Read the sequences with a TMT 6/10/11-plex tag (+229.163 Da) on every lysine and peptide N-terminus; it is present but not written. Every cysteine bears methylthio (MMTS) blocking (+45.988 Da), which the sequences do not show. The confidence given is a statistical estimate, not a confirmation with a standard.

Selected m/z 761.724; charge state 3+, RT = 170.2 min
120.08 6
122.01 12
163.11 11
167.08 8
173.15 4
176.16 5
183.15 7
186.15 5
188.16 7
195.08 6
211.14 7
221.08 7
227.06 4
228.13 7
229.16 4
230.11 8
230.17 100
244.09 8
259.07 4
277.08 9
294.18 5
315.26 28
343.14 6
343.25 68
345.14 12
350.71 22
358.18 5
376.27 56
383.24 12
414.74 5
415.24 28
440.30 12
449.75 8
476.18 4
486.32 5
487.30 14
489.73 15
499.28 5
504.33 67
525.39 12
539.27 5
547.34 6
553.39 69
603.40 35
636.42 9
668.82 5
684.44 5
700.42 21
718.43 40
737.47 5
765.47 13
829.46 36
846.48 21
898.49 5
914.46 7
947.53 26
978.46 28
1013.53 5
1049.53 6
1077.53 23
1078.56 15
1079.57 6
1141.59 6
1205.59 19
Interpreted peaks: {"y1 +K": 376.27, "y2 +Q": 504.33, "y3 +V": 603.40, "y4 +D": 718.43, "y5 +Q": 846.48, "y6 +T": 947.53, "b1 +L": 343.25, "b2 +P": 440.30, "b3 +L": 553.39, "b4 +M[Oxidation]": 700.42, "b5 +E": 829.46, "b6 +C": 978.46, "b7 +V": 1077.53, "b8 +Q": 1205.59, "y2-H2O": 486.32, "y2-NH3": 487.30, "y4-H2O²⁺": 350.71, "y5-H2O²⁺": 414.74, "y5-NH3²⁺": 415.24, "b4-CH4SO": 636.42, "b5-CH4SO": 765.47, "b6-CH4SO": 914.46, "b7-CH4SO": 1013.53, "b8-CH4SO": 1141.59, "a1": 315.26, "a3": 525.39, "a7": 1049.53, "internal PL-CO": 183.15, "internal PL": 211.14, "internal VQ": 228.13, "internal TQ": 230.11, "internal QD": 244.09, "internal M[Oxidation]E-H2O": 259.07, "internal M[Oxidation]E": 277.08, "internal TQD": 345.14, "internal PLM[Oxidation]": 358.18, "internal MTQD": 476.18, "tag ion": 230.17}
Rank 1: LPLM[Oxidation]ECVQMTQDVQK (0.99)
Mods: oxidation on M4
Theoretical neutral mass: 2282.1548 Da
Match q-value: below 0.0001
Precursor neutral mass: 2282.150 Da

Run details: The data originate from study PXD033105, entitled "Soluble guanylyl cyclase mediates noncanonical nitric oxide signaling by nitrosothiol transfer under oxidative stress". Organisms in this study: Mus musculus and Rattus norvegicus. enzyme=trypsin. These spectra were measured on Q Exactive HF.